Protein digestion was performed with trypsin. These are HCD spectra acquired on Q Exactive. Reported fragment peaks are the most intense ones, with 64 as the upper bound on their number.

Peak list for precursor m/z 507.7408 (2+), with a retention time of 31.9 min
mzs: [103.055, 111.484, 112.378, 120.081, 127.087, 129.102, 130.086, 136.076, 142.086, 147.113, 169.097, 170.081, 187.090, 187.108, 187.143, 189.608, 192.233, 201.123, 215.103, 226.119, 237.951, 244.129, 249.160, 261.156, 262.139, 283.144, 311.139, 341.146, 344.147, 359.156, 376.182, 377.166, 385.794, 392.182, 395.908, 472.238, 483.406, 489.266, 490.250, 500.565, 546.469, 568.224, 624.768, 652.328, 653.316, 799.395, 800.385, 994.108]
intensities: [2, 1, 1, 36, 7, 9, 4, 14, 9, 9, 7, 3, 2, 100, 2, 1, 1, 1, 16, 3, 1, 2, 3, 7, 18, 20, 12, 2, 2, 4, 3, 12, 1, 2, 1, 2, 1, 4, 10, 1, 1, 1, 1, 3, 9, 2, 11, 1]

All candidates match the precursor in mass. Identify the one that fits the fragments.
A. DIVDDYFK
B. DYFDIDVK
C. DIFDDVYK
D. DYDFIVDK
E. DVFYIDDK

The answer is E, DVFYIDDK. Compare the matched b and y ions: 2 for A, 1 for B, 2 for C, 2 for D and 7 for E.

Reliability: very high, 99%
Ion assignments:
187.108 → a2
120.081 → immonium F
283.144 → internal-FY-CO
262.139 → y2
215.103 → b2
136.076 → immonium Y
377.166 → y3
311.139 → internal-FY
800.385 → y6
490.250 → y4
147.113 → y1
653.316 → y5
129.102 → y1-H2O
130.086 → y1-NH3
359.156 → y3-H2O
244.129 → y2-H2O
392.182 → y6-NH3(2+)
344.147 → internal-IDD
472.238 → y4-H2O